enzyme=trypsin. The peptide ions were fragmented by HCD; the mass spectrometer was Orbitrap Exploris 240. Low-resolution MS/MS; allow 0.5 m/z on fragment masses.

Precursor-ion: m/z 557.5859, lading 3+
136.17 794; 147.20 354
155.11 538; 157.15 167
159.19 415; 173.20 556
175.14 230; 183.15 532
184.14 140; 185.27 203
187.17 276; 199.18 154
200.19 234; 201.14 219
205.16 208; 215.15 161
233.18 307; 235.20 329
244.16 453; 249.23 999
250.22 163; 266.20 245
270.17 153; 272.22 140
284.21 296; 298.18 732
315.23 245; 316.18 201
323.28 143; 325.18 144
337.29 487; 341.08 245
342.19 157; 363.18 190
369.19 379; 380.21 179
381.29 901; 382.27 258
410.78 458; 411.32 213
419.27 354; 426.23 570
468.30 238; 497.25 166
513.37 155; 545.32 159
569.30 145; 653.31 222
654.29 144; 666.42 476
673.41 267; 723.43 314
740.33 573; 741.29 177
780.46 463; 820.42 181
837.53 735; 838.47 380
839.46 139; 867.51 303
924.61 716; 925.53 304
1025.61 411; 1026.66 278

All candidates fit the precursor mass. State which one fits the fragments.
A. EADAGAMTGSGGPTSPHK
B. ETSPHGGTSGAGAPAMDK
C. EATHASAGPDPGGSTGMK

A - EADAGAMTGSGGPTSPHK.

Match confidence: 99%
Annotation:
147.20  y1+
173.20  a2+
183.15  b2-H2O+
266.20  y2-H2O+
284.21  y2+
298.18  b3-H2O+
369.19  b4-H2O+
381.29  y3+
382.27  y3+ isotope
426.23  b5-H2O+
468.30  y4+
497.25  b6-H2O+
513.37  y11++
569.30  y5+
666.42  y6+
723.43  y7+
780.46  y8+
867.51  y9+
924.61  y10+
925.53  y10+ isotope
1025.61  y11+
1026.66  y11+ isotope